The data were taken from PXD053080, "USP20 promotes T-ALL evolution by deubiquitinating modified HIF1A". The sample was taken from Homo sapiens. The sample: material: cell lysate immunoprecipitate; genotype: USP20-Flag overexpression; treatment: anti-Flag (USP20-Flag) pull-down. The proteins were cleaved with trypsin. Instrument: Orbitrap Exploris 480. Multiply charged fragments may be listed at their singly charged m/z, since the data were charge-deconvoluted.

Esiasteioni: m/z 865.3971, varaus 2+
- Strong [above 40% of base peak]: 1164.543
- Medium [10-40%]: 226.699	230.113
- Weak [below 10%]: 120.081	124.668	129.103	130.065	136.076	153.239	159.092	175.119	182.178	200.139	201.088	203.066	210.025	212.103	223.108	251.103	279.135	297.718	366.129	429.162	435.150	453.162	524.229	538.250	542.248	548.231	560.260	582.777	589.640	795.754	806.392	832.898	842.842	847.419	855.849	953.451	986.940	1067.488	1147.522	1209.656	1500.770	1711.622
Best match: SYDSLPNFTAADC[Carbamidomethyl]LR - 99%
Modified residues: carbamidomethylation on C13 | Molecular formula: C74H112N20O26S | Calculated mass: 1728.7777 Da | Precursor mass error: +1.1 ppm | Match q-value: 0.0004 | Species: Homo sapiens | Order not fixed by the main ion series: S1-Y2, F8-L14
Annotated peaks: 120.081: immonium F, 136.076: immonium Y, 175.119: y1, 203.066: DS internal, 212.103: PN internal, 223.108: a2, 251.103: b2, 366.129: b3, 435.150: b4-H2O, 453.162: b4, 548.231: b5-H2O, 582.777: y10^2+, 953.451: y8, 1067.488: y9, 1147.522: y10-NH3, 1164.543: y10